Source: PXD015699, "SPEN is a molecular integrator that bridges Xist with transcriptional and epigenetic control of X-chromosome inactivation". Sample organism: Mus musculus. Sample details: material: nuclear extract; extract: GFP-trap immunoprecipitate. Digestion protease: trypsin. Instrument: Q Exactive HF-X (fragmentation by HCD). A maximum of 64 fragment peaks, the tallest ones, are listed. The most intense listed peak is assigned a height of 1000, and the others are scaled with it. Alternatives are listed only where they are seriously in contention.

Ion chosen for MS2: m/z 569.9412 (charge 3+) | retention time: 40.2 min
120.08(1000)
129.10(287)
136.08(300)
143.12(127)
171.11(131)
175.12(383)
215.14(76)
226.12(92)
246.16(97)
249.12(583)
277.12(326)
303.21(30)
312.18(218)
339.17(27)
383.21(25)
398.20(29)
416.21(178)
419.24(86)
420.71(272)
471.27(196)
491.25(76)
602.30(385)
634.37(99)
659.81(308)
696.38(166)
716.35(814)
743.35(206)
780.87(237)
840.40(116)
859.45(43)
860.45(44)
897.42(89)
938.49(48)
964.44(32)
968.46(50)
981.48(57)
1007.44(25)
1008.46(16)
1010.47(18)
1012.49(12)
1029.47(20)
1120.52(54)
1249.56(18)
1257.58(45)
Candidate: FELDSEQVRYEHR
Estimated confidence: almost certain, 99%
Molecular formula: C74H110N22O25
Calculated mass: 1706.8012 Da
Precursor mass error: +0.3 ppm
Explained intensity: 66%
Bonds covered: 7 of 12
Protein match: N-alpha-acetyltransferase 35, NatC auxiliary subunit (Naa35, Q6PHQ8)
Location: 607-619
Species: Mus musculus
Fragment ions: 120.08 = imm(F); 136.08 = imm(Y); 175.12 = y1; 249.12 = a2; 277.12 = b2; 312.18 = y2; 419.24 = int VRY; 602.30 = y9++; 659.81 = y10++; 716.35 = y11++; 743.35 = y5-NH3; 780.87 = y12++; 859.45 = y6